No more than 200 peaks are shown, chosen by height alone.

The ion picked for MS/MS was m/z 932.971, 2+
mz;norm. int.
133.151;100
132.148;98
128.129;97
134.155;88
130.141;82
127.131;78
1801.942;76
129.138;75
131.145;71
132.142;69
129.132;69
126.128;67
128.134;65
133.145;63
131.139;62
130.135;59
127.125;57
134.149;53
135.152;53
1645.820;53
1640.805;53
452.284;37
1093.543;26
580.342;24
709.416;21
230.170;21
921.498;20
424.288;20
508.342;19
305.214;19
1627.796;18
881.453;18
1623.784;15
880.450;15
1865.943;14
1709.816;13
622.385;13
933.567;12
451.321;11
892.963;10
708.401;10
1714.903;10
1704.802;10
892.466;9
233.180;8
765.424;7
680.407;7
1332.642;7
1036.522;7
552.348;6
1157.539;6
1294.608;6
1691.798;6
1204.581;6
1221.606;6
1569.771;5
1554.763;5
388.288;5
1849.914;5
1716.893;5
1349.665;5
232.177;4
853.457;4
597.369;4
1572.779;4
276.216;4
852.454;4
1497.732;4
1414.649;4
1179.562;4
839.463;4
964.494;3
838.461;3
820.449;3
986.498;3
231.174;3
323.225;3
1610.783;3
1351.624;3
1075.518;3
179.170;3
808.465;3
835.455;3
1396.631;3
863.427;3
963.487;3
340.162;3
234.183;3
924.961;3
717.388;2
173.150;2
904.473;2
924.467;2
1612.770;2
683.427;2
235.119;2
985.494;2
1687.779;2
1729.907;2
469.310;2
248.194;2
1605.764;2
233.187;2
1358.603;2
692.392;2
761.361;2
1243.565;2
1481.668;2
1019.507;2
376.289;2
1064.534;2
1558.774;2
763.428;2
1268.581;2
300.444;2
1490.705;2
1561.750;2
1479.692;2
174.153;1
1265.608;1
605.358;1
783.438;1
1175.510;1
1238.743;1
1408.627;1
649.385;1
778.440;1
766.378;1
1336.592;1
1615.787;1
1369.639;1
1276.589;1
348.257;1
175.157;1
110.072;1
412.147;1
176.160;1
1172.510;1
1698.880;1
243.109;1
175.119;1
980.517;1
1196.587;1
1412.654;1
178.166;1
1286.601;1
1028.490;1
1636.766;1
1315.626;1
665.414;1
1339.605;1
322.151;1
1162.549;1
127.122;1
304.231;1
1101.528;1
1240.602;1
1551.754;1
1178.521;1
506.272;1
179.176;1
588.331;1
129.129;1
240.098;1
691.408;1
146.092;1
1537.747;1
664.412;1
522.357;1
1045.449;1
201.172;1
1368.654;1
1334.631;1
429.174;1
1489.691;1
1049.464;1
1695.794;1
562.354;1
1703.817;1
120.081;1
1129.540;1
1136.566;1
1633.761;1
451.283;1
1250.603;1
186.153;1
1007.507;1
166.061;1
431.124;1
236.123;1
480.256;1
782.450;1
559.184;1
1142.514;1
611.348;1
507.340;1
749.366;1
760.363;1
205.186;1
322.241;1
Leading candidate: (+304.21)-FQQGDM(+15.99)ESNGK(+304.21)
Posterior probability: 99%
Mods: a TMTpro tag on the N-terminus, oxidation on M6 and a TMTpro tag on K11; Elemental formula: C66[13C]14H127N17[15N]4O27S; Calculated mass: 1863.9282 Da; Intensity explained: 75%; Cleavages seen: 10 of 10; Organism: Homo sapiens; Neutral mass: 1863.927 Da; Peptide ends: one end was not made by the enzyme
Explained peaks: F immonium = 120.081 | tag reporter = 126.128 | tag reporter = 127.122 | tag reporter = 127.125 | tag reporter = 127.131 | tag reporter = 128.129 | tag reporter = 128.134 | tag reporter = 129.129 | tag reporter = 129.132 | tag reporter = 129.138 | tag reporter = 130.135 | tag reporter = 130.141 | tag reporter = 131.139 | tag reporter = 131.145 | tag reporter = 132.142 | tag reporter = 132.148 | tag reporter = 133.145 | tag reporter = 133.151 | tag reporter = 134.149 | tag reporter = 134.155 | tag reporter = 135.152 | cleaved tag = 305.214 | a1 = 424.288 | internal-QQGD = 429.174 | y1 = 451.321 | b1 = 452.284 | y2 = 508.342 | a2 = 552.348 | b2 = 580.342 | y3-NH3 = 605.358 | y3 = 622.385 | a3 = 680.407 | y4-H2O = 691.408 | y4-NH3 = 692.392 | b3 = 708.401 | y4 = 709.416 | b4 = 765.424 | y5-H2O = 820.449 | y5 = 838.461 | y5 isotope = 839.463 | a5 = 852.454 | a5 isotope = 853.457 | b5-NH3 = 863.427 | b5 = 880.450 | y6-CH4SO = 921.498 | precursor-NH3 2+ = 924.467 | precursor-NH3 2+ isotope = 924.961 | b6-CH4SO = 963.487 | y6 = 985.494 | y7-CH4SO = 1036.522 | y8-CH4SO = 1093.543 | y8 = 1157.539 | b8-CH4SO = 1179.562 | y9-CH4SO = 1221.606 | b8 = 1243.565 | y9-NH3 = 1268.581 | y10-CH4SO = 1349.665

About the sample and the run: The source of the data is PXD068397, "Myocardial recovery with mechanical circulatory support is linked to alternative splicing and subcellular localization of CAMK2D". The origin of the sample is Homo sapiens. Digest: trypsin. The measurements were made on Q Exactive HF-X. Multiply charged fragments may be listed at their singly charged m/z, since the data were charge-deconvoluted.